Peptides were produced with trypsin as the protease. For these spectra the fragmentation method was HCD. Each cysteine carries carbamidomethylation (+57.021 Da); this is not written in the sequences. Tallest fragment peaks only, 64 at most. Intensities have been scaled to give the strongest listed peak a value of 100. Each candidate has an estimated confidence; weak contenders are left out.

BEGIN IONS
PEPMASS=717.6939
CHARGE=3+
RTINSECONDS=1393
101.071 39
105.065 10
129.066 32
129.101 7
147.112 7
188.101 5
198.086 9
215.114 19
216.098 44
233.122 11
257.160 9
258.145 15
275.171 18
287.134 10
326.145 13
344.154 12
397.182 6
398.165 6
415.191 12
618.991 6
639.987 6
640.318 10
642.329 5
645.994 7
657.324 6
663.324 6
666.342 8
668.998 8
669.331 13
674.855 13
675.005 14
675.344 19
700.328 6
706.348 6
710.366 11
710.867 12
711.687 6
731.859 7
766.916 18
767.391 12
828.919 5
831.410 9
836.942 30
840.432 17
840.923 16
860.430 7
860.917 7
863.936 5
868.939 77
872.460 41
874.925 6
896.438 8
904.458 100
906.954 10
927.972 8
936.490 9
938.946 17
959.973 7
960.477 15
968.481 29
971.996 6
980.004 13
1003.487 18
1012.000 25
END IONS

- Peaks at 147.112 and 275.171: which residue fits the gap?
  The residue mass of glutamine (Q) is 128.059, which matches the gap of 128.059.

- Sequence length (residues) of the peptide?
  Length: 20 residues.

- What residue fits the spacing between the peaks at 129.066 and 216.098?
  The separation is 87.032, consistent with serine (S) at residue mass 87.032.

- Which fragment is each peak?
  [(147.11, "y1 +K"), (275.17, "y2 +Q"), (666.34, "y5 +IYD"), (674.86, "y11++"), (710.37, "y12++ +A"), (766.92, "y13++ +L"), (840.43, "y14++ +M(ox)"), (868.94, "y15++ +G"), (904.46, "y16++ +A"), (968.48, "y17++ +Q"), (645.99, "y17+++"), (1012.00, "y18++ +S"), (675.01, "y18+++"), (129.07, "b2 +GA"), (216.10, "b3 +S"), (344.15, "b4 +Q"), (415.19, "b5 +A"), (938.95, "b18++"), (129.10, "y1-H2O"), (257.16, "y2-H2O"), (258.15, "y2-NH3"), (831.41, "y14-H2O++"), (836.94, "y15-CH4SO++"), (860.43, "y15-NH3++"), (872.46, "y16-CH4SO++"), (936.49, "y17-CH4SO++"), (959.97, "y17-NH3++"), (980.00, "y18-CH4SO++"), (1003.49, "y18-NH3++"), (198.09, "b3-H2O"), (326.15, "b4-H2O"), (397.18, "b5-H2O"), (398.17, "b5-NH3"), (101.07, "a2"), (188.10, "a3"), (711.69, "prec-H2O+++"), (287.13, "int. ASQ"), (675.34, "y18+++ 13C"), (710.87, "y12++ 13C"), (960.48, "y17-NH3++ 13C")]

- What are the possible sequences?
  1. GASQAGM(ox)LAPGTRRDIYDQK (0.99)